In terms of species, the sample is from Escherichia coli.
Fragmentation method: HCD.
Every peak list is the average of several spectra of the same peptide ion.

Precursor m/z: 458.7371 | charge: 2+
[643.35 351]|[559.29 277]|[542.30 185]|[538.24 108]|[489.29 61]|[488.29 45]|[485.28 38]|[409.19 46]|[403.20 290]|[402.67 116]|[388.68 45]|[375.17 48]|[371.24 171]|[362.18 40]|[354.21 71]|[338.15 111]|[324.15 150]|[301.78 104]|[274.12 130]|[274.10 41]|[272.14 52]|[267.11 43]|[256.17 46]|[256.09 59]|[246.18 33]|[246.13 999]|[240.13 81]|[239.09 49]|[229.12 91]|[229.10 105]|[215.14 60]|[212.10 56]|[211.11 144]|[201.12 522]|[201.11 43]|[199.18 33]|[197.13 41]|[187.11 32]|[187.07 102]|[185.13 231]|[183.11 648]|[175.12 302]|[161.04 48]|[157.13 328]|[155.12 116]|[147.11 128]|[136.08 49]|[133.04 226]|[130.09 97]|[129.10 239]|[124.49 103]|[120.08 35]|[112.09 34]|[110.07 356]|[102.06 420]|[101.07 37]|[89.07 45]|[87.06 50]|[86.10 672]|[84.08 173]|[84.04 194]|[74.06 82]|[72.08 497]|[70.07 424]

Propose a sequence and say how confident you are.
C(+57.02)LTGNPVR, probability 99%

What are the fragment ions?
ion	m/z
a2	246.13
imm L/I	86.10
imm V	72.08
imm P	70.07
y6	643.35
y1	175.12
a1	133.04
y5	542.30
y3	371.24
b2	274.12
imm T	74.06
y3-NH3	354.21
imm N	87.06
b3	375.17
y4	485.28
imm R-NH3	112.09

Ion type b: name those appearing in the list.
b2 and b3.

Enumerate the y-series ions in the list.
y1, y3, y4, y5 and y6.

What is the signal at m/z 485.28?
m/z: 485.28 | Ion: y4 | Description: the last 4 residues (NPVR), charge 1+